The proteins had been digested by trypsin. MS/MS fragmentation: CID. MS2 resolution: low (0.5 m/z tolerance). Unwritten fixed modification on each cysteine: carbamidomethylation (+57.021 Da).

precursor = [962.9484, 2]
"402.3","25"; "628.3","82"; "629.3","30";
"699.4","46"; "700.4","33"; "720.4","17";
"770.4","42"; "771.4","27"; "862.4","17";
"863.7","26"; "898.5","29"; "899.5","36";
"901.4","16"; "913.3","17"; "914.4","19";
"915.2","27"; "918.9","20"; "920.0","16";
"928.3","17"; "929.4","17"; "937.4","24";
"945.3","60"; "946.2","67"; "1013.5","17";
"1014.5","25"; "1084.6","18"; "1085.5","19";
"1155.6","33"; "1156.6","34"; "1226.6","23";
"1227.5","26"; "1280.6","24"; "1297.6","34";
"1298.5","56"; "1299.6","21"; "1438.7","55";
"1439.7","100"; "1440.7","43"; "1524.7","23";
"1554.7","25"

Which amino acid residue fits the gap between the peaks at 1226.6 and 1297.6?
Here the gap is 71.0, a match for alanine (A) with its residue mass of 71.0.

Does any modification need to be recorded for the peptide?
None to report.

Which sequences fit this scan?
  AQTADPADAADGAAAPEPASK [high]

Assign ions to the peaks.
y6	628.3
y16	1438.7
y7	699.4
y8 or b8	770.4
b15	1297.6
y13	1155.6
y6 13C	629.3
y10	898.5
y19^2	863.7
y4	402.3
b15-NH3	1280.6
b14	1226.6
y12	1084.6
y11	1013.5

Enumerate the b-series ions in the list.
b14 and b15.

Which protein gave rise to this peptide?
THO complex subunit 5 (CHLRE_17g705550v5, A0A2K3CPA3), residues 240 to 260.

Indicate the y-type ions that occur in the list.
y4, y6, y7, y10, y11, y12, y13, y16 and y19.

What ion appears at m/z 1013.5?
The identity of the m/z 1013.5 peak is y11: the last 11 residues (DGAAAPEPASK), charge 1+.